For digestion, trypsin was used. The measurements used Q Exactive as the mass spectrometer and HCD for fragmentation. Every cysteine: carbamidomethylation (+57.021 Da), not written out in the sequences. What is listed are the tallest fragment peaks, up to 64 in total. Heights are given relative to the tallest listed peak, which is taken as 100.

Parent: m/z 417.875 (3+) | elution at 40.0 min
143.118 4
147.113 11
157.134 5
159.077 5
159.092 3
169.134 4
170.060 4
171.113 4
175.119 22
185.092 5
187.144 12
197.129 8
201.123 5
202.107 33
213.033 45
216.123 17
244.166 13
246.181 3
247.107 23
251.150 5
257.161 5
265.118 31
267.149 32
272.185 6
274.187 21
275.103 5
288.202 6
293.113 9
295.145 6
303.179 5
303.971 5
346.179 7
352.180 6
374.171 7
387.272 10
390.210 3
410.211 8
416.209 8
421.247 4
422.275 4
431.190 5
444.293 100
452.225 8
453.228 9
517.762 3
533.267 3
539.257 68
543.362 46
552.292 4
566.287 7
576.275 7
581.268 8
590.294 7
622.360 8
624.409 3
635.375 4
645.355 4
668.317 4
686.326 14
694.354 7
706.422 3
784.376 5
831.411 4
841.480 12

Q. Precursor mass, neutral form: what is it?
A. It comes to 1250.603 Da, via (m/z − 1.00728) × 3.

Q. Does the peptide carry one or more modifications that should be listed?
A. Nope.

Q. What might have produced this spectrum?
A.
1) TGYVHIYDAGR | 98%

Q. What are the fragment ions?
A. b2 (159.08), y1 (175.12), y3 (303.18), y7(2+) (416.21), b10(2+) (539.26), y5 (581.27), y6 (694.35), y7 (831.41)

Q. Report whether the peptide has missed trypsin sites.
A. Zero.

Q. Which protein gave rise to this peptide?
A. Kelch-like protein 22 (KLHL22, A0AAA9THR2), residues 587 to 597.

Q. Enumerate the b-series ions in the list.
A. b2 and b10.